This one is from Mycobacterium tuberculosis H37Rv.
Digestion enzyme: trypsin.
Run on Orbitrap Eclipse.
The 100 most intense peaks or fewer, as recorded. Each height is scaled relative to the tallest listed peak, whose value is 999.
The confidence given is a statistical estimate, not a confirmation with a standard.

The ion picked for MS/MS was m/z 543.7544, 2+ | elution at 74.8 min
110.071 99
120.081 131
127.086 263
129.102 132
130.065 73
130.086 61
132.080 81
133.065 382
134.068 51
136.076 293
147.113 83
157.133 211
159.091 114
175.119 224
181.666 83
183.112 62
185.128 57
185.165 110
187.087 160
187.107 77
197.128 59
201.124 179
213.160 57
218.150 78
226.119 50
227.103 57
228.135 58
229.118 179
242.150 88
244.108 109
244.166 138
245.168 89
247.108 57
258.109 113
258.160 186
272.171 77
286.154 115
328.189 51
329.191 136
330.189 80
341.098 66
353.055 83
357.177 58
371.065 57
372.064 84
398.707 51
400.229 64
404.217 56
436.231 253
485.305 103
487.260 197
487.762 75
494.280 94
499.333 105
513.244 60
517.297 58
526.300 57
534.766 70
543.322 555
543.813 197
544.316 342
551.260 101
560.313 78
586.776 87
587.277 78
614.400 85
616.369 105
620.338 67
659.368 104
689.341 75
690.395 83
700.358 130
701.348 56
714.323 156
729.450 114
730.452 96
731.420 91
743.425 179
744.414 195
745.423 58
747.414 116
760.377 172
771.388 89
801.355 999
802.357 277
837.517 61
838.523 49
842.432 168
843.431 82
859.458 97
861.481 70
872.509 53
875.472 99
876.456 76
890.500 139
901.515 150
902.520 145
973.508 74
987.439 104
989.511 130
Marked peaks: 175.119 y1 +R; 436.231 y4 +FGG; 551.260 y5 +D; 714.323 y6 +Y; 801.355 y7 +S; 987.439 y8 +W; 286.154 b2 +VW; 258.160 a2; 120.081 imm F; 136.076 imm Y; 159.091 imm W; 802.357 y7 M+1
Match: VWSYDFGGR (99%)
Modifications: none
Molecular formula: C51H67N13O14
Calculated monoisotopic mass: 1085.4930 Da
Precursor error: +1.1 ppm
Matched intensity: 24%
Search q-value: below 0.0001
Protein's organism: Mycobacterium tuberculosis
Precursor neutral mass: 1085.494 Da
Likely also present: AADVLVLADAK, charge 2, m/z 543.31; its peaks: 147.113 y1; 218.150 y2; 258.109 b3; 357.177 b4; 404.217 y4; 517.297 y5; 616.369 y6; 729.450 y7